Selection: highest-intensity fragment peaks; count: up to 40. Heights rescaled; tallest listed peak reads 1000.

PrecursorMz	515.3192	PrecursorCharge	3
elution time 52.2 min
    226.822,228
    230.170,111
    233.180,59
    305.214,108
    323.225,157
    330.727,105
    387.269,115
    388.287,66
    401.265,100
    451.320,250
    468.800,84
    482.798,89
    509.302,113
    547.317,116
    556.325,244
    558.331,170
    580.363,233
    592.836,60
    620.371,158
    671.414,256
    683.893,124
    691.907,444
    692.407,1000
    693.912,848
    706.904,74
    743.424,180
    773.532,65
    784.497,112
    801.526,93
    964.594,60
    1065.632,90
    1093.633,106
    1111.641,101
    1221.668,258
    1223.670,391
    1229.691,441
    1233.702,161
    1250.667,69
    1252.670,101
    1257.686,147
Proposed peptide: (tmtpro)-RGGLLYEK(tmtpro), very likely
Chemical formula: C58[13C]14H120N14[15N]4O18 | Calculated mass: 1542.9379 Da | Matched intensity: 26% | Cleavages seen: 3 of 7 | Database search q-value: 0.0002 | Observed mass: 1542.936 Da
Fragment assignments: 305.214 -> whole tag, 401.265 -> b5++, 451.320 -> y1, 482.798 -> b6++, 547.317 -> b7++, 558.331 -> b3-NH3, 580.363 -> y2, 671.414 -> b4-NH3, 743.424 -> y3, 773.532 -> a5, 784.497 -> b5-NH3, 801.526 -> b5, 964.594 -> b6, 1065.632 -> y7-H2O, 1093.633 -> b7

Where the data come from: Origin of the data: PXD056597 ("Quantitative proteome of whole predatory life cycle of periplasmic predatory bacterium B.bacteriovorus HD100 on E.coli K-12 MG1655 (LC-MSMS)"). Sample origin: Bdellovibrio bacteriovorus HD100. For digestion, trypsin was used. Recorded on Orbitrap Fusion Lumos.